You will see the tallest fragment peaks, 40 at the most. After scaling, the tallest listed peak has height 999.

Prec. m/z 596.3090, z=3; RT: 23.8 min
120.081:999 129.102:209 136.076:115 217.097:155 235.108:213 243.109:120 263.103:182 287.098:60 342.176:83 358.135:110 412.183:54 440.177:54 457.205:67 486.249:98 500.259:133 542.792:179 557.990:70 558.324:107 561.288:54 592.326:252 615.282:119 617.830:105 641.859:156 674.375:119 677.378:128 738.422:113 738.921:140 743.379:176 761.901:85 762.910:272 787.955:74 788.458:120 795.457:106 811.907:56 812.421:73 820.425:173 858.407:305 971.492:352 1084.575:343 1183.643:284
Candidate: FDGNAVVIIDKDNNPR
How sure: very strong
Also possible: none
Modified residues: none
Theoretical neutral mass: 1785.9010 Da
Precursor error: +2.4 ppm
Backbone bonds with an ion: 11 of 15
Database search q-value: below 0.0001
Protein match: Large ribosomal subunit protein uL14 (rplN, B2UMS9)
Position in protein: 78-93
Observed mass: 1785.905 Da
Peak labels:
120.081 999 immonium F
129.102 209 unknown
136.076 115 unknown
217.097 155 unknown
235.108 213 a2
243.109 120 GNA internal
263.103 182 b2
287.098 60 DGN internal
342.176 83 GNAV internal
358.135 110 DGNA internal
412.183 54 unknown
440.177 54 unknown
457.205 67 unknown
486.249 98 y8++
500.259 133 y4
542.792 179 y9++
557.990 70 unknown
558.324 107 unknown
561.288 54 unknown
592.326 252 y10++
615.282 119 y5
617.830 105 unknown
641.859 156 y11++
674.375 119 unknown
677.378 128 y12++
738.422 113 unknown
738.921 140 unknown
743.379 176 y6
761.901 85 unknown
762.910 272 y14++
787.955 74 unknown
788.458 120 unknown
795.457 106 unknown
811.907 56 y15-NH3++
812.421 73 unknown
820.425 173 y15++
858.407 305 y7
971.492 352 y8
1084.575 343 y9
1183.643 284 y10

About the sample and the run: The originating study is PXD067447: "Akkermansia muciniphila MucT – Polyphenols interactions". Taxonomy: Akkermansia muciniphila ATCC BAA-835. Sample conditions: strain: MucT (ATCC BAA-835); material: cells; medium: basal medium; treatment: vehicle control; time: 12 h. Digestion protease: trypsin. Spectra from Orbitrap Exploris 480, fragmentation method HCD.